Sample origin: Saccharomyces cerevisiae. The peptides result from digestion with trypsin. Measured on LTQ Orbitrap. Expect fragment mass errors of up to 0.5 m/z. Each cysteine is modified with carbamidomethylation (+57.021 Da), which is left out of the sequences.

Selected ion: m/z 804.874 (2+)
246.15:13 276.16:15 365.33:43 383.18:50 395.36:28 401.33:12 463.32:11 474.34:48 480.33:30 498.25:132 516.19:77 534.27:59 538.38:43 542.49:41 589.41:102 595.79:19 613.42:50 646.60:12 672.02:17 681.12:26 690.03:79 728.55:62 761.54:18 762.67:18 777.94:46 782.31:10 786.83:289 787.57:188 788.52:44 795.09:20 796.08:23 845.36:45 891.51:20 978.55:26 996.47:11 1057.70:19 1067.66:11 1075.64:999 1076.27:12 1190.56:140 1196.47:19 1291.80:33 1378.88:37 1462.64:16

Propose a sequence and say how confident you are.
#1 ETSTDPSYDAFLEK[Label:13C(6)] (prob. 99%)

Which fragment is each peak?
395.36 y3 | 516.19 b5-18 | 534.27 b5 | 538.38 y9^2 | 542.49 y4 | 681.12 y12-18^2 | 690.03 y12^2 | 728.55 y6 | 796.08 prec-18^2 | 891.51 y7 | 996.47 b9 | 1075.64 y9 | 1190.56 y10 | 1291.80 y11 | 1378.88 y12

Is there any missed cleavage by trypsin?
The peptide contains none.